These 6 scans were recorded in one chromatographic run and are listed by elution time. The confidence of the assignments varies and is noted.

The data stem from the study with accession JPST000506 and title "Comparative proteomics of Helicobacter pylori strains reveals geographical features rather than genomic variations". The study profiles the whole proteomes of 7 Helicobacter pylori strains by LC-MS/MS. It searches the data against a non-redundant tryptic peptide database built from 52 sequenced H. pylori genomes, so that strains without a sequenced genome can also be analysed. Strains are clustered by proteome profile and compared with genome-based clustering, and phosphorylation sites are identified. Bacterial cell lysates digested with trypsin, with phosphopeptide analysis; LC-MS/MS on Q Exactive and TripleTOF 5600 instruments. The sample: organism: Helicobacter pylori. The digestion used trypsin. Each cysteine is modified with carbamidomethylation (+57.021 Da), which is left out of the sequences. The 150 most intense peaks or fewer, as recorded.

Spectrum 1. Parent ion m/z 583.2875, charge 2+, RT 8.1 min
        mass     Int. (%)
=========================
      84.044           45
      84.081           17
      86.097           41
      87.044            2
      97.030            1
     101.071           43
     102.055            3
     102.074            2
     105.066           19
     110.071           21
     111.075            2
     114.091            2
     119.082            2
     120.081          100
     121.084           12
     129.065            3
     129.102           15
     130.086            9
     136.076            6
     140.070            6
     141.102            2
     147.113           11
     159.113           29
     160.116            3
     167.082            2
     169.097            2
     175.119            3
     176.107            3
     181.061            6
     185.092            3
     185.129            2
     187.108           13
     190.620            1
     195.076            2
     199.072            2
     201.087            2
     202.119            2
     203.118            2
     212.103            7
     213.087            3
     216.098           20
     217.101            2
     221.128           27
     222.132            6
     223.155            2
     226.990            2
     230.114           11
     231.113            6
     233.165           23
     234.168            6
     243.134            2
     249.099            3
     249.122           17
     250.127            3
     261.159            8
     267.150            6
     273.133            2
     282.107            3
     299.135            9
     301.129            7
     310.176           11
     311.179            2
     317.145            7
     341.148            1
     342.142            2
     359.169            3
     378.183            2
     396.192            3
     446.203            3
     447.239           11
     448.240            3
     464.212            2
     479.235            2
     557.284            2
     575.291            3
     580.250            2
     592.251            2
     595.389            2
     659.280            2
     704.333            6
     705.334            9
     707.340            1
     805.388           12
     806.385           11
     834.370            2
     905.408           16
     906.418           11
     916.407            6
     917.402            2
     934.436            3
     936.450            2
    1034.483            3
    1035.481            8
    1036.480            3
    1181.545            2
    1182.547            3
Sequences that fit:
#1 FIAELEQCR (0.60)
#2 anything else (0.40)
Peak assignments: Imm-E-H2O 84.044, Imm-L/I 86.097, Imm-Q 101.071, Imm-E 102.055, Imm-Q isotope 102.074, Imm-F 120.081, Imm-F isotope 121.084, y_1 175.119, a_2 233.165, a_2 isotope 234.168, b_2 261.159, y_4 592.251, y_5 705.334, y_6 834.370, y_7 905.408, y_7 isotope 906.418

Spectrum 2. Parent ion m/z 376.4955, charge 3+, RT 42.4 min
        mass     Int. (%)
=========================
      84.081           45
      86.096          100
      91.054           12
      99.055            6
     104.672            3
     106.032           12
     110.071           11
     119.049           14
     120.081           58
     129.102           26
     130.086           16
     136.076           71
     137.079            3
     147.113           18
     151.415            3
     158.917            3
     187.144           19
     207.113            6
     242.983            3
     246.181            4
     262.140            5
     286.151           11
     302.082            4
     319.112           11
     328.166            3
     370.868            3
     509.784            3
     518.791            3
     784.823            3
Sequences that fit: not identified

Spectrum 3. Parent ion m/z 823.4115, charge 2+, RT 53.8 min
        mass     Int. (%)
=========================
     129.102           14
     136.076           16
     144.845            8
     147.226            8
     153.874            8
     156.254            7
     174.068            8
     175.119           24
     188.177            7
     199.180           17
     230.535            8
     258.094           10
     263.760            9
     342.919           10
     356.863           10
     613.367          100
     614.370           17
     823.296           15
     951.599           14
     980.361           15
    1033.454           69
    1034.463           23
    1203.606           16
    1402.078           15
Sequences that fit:
#1 EVGEEARFDPILDR (0.60)
#2 anything else (0.40)
Peak assignments: y_1 175.119, y_5 613.367, y_5 isotope 614.370, b_9 1033.454, b_9 isotope 1034.463

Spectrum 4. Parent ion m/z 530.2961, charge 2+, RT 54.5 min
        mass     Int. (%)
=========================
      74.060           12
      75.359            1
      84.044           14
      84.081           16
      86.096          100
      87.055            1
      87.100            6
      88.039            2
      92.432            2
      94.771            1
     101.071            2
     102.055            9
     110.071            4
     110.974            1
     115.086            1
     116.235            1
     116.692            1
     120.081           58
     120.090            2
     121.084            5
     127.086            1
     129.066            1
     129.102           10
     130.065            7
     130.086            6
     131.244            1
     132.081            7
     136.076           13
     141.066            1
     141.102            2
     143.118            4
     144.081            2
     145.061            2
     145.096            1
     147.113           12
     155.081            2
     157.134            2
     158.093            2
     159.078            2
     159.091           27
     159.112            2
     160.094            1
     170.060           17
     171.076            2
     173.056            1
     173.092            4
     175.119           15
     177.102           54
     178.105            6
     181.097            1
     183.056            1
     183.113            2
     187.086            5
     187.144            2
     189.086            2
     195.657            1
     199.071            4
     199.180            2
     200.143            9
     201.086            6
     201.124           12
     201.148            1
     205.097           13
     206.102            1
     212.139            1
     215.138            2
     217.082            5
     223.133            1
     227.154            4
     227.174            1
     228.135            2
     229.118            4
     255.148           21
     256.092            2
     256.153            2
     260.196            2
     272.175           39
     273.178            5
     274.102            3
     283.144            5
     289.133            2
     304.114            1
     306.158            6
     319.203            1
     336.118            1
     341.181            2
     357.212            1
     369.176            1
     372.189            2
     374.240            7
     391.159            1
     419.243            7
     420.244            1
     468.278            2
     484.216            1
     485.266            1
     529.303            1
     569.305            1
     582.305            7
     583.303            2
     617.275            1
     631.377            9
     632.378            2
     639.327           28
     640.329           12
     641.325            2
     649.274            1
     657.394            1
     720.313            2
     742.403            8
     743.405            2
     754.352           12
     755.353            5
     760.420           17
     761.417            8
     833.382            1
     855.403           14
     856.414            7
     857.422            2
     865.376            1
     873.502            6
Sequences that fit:
#1 WIEGSLNLK (0.90)
PTMs: none
Precursor mass error: +1.5 ppm
Matched intensity: 39%
Peak assignments: Imm-E-H2O 84.044, Imm-K-NH3 84.081, Imm-L/I 86.096, Imm-N 87.055, Imm-L/I isotope 87.100, Imm-E 102.055, y_1-H2O 129.102, y_1-NH3 130.086, y_1 147.113, Imm-W 159.091, Imm-W isotope 160.094, internal EGS-H2O 256.092, y_2 260.196, a_2 272.175, a_2 isotope 273.178, internal EGS 274.102, y_3-NH3 357.212, internal GSLN 372.189, y_3 374.240, y_6 631.377, y_6 isotope 632.378, y_7-H2O 742.403, y_7-H2O isotope 743.405, y_7 760.420, y_7 isotope 761.417, y_8 873.502
Looks chimeric with: GFTDGYLMR, charge 2, m/z 530.25; its peaks: y_1 175.119, b_2 205.097, y_2 306.158, y_3 419.243, y_4 582.305, y_5 639.327, y_6 754.352, y_7 855.403

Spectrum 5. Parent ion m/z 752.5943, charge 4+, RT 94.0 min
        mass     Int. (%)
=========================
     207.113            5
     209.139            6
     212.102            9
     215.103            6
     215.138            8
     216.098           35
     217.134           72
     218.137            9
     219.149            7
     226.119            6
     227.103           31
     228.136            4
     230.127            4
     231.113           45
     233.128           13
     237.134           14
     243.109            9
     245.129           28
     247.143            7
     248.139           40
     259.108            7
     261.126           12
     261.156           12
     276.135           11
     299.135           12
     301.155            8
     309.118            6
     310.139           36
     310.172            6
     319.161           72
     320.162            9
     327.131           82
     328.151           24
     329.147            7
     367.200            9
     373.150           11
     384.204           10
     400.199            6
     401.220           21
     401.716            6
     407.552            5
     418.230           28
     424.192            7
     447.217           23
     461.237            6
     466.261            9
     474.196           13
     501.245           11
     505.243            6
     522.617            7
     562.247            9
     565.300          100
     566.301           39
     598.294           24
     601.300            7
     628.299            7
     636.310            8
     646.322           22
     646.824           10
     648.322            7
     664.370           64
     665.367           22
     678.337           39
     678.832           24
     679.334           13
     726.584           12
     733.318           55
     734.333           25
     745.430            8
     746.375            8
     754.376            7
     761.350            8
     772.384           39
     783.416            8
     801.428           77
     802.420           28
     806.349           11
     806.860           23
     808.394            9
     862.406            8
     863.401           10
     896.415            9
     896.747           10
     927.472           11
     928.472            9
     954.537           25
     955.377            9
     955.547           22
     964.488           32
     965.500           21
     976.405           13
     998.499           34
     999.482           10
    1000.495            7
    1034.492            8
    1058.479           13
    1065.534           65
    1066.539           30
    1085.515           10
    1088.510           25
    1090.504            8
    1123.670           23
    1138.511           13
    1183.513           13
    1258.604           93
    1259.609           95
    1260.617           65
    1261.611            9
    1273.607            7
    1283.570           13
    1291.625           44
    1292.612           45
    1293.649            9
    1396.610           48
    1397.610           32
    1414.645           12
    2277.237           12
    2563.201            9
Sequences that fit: unassigned

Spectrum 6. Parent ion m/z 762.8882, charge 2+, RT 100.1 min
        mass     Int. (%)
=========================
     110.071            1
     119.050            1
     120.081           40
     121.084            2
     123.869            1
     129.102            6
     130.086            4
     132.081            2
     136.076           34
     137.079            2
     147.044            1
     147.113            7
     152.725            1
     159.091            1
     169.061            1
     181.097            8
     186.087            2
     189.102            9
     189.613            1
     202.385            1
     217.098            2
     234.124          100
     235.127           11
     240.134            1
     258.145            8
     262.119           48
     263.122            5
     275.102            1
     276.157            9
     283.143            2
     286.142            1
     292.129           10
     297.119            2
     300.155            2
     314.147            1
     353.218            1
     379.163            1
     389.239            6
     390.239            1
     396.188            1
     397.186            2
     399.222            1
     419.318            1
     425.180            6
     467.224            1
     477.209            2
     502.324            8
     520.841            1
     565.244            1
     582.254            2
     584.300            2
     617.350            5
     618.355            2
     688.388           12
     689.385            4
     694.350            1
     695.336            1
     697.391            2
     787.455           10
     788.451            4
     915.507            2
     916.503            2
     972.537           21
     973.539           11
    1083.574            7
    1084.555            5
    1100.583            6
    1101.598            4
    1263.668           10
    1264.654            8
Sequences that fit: none found